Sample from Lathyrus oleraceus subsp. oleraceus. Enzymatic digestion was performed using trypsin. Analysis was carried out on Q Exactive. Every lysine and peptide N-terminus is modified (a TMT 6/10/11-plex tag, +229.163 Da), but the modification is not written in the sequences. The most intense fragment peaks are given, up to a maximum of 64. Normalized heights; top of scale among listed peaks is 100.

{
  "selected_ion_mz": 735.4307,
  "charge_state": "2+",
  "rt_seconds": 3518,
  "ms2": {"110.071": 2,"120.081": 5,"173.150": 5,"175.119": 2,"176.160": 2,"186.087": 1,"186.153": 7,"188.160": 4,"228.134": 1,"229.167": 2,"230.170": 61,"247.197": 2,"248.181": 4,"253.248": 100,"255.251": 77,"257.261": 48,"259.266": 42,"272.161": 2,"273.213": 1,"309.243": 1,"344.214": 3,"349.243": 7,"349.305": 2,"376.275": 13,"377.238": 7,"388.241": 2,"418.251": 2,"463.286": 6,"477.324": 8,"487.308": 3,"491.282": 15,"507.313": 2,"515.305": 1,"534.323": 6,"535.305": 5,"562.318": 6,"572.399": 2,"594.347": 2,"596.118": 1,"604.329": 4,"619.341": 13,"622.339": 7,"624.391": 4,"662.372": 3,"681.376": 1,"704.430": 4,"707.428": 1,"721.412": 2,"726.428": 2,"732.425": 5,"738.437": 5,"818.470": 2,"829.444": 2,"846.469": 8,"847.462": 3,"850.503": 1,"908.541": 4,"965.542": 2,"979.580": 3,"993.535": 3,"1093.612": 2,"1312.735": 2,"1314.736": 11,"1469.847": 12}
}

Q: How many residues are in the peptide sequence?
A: Number of residues: 9.

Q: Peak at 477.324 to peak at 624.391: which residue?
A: Between the peaks lies a gap of 147.067, matching phenylalanine (F), for which the residue mass is 147.068.

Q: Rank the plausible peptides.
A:
1. FNAGLNFTK (99%)

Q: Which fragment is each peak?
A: 376.275 y(1); 477.324 y(2); 624.391 y(3); 738.437 y(4); 908.541 y(6); 979.580 y(7); 1093.612 y(8); 377.238 b(1); 491.282 b(2); 562.318 b(3); 619.341 b(4); 732.425 b(5); 846.469 b(6); 993.535 b(7); 721.412 y(4)-NH3; 829.444 b(6)-NH3; 349.243 a(1); 463.286 a(2); 534.323 a(3); 704.430 a(5); 818.470 a(6); 965.542 a(7); 726.428 precursor-H2O 2+; 1469.847 precursor; 120.081 immonium F; 230.170 intact tag

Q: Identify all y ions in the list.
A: y1, y2, y3, y4, y6, y7 and y8.

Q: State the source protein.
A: Mitochondrial porin (KIW84_011940, A0A9D5BGC6, Pisum sativum), residues 158 to 166.

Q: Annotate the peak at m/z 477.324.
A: Ion: y(2). m/z: 477.324. Corresponds to the last 2 residues (TK), charge 1+.

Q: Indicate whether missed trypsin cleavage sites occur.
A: None.